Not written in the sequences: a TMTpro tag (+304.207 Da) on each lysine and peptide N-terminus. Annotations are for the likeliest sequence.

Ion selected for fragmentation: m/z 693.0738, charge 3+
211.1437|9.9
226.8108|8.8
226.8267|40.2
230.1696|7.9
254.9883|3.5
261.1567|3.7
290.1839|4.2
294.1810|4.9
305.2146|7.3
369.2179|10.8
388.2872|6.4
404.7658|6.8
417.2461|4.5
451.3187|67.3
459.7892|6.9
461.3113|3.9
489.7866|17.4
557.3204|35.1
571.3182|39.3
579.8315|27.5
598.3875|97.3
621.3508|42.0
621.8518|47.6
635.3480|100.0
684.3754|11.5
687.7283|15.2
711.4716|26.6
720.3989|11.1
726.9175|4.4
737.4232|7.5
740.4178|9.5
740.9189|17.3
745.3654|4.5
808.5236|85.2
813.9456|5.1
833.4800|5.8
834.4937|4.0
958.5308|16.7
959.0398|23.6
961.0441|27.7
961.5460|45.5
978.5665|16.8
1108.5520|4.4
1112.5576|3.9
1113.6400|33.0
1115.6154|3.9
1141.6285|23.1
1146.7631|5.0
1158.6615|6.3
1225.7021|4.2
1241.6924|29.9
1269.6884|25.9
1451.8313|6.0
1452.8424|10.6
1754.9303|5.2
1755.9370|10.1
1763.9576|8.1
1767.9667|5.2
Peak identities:
ion	m/z
y(1) +K	451.3187
y(2) +F	598.3875
y(3) +L	711.4716
y(4) +P	808.5236
y(4)^2+	404.7658
b(1) +R	461.3113
b(3) +FE	737.4232
b(3)^2+	369.2179
b(6) +LAG	978.5665
b(6)^2+	489.7866
b(7) +Y	1141.6285
b(7)^2+	571.3182
b(8) +Q	1269.6884
b(8)^2+	635.3480
b(10)^2+ +PL	740.4178
b(11)^2+ +F	813.9456
y(10)-H2O	1451.8313
b(3)-NH3	720.3989
b(4)-NH3	833.4800
b(4)-NH3^2+	417.2461
b(6)-NH3	961.5460
a(7)	1113.6400
a(8)	1241.6924
int PL	211.1437
int LF	261.1567
whole tag	305.2146
y(10)-H2O iso1	1452.8424
Best hit: RFELAGYQPLFK (confidence 99%)
PTMs: only the fixed ones | Theoretical neutral mass: 2076.2017 Da | Backbone bonds with an ion: 8 of 11 | Taxon: Bdellovibrio bacteriovorus | Neutral mass: 2076.200 Da

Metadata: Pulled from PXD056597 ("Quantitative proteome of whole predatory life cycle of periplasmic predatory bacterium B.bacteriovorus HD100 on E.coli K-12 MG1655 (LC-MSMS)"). Material from Bdellovibrio bacteriovorus HD100 was analysed. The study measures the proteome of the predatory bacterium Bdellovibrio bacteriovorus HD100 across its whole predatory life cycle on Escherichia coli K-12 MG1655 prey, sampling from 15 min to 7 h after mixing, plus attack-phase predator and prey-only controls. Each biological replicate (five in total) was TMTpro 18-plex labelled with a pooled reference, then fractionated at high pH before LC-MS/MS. Experimental condition: strain: HD100 and K-12 MG1655; material: cell pellet; genotype: wild type; medium: Ca/HEPES buffer. Digestion protease: trypsin. Run on Orbitrap Fusion Lumos.